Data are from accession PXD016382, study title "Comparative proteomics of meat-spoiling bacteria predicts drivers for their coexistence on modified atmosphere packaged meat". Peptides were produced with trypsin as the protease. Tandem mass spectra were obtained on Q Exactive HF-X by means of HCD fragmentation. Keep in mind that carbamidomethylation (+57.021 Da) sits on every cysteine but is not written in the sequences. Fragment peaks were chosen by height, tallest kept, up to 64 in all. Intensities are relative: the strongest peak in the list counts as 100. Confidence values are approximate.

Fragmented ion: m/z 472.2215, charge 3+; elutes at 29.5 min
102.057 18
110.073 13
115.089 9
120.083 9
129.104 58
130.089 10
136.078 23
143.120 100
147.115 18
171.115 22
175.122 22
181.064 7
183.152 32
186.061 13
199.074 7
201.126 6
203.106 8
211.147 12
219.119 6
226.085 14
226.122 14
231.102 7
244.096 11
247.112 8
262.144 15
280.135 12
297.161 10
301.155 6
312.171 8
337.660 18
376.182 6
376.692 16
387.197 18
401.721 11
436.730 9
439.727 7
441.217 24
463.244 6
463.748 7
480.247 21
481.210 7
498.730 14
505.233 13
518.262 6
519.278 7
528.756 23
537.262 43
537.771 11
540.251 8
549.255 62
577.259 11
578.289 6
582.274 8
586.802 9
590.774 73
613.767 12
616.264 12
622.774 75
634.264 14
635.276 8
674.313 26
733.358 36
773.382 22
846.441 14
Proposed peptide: GLM(ox)TDEERYER - confident
Matched intensity: 41%
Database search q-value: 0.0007
Protein match: DNA-directed RNA polymerase subunit beta' (rpoC, P77839)
Residues: 690-700
Ions assigned:
a2	143.120
y9^2	622.774
y9-64^2	590.774
y8^2	549.255
y6^2	441.217
Y immonium	136.078
b2	171.115
y1	175.122
E immonium	102.057
y5^2	376.692
y7^2	498.730
y9-18^2	613.767
y4^2	312.171
y8-18^2	540.251